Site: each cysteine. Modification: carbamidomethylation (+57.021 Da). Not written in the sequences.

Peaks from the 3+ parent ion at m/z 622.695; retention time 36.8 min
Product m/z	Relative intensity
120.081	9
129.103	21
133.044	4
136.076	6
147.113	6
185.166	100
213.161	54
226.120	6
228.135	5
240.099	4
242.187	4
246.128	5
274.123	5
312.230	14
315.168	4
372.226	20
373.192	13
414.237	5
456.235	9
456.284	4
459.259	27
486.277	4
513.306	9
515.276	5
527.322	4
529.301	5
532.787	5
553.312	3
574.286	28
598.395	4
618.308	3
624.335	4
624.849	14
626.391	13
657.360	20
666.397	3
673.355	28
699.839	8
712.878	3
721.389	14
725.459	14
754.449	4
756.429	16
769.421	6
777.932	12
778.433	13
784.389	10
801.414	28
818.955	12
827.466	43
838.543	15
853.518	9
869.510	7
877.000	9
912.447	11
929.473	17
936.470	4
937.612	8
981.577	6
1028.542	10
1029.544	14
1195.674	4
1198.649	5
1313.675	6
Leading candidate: IVVLKDGIVQQVDSPQK (confident)
Modified residues: none; Bonds covered: 15 of 16; Measured neutral mass: 1865.063 Da; Order not shown by the fragments: P15-Q16
Explained peaks: y1 147.113 | y3 372.226 | y4 459.259 | y5 574.286 | y6 673.355 | y7 801.414 | y8 929.473 | y9 1028.542 | y11 1198.649 | y12 1313.675 | y13++ 721.389 | y14++ 777.932 | y15++ 827.466 | y16++ 877.000 | b2 213.161 | b3 312.230 | b7 725.459 | b8 838.543 | b9 937.612 | y1-H2O 129.103 | y7-NH3 784.389 | y8-NH3 912.447 | y8-H2O++ 456.235 | y13-NH3++ 712.878 | y14-NH3++ 769.421 | y15-NH3++ 818.955 | a2 185.166 | int. PQ 226.120 | int. VQ 228.135 | int. LK 242.187 | int. LKDG 414.237 | int. VLKD 456.284 | y14++ isotope 778.433
Likely interfering peptide: LVCLVGAPEGVK, 2+, precursor 621.35. Ions: b3 373.192 | b4 486.277 | y5 529.301 | y7 657.360 | y8 756.429 | y9 869.510 | y10 1029.544

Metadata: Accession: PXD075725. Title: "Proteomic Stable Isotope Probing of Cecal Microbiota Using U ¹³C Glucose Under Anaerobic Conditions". Proteins extracted from anaerobic cultures, FASP trypsin digestion (30 kDa filters), desalted; 1 µg peptides on XSelect CSH C18 nanoLC, 90 min gradient, Orbitrap Fusion DDA, HCD MS2 at 30,000 resolution, 5 m/z isolation window. The proteins underwent trypsin digestion. Peptides were fragmented with HCD and the spectra were recorded on Orbitrap Fusion Lumos.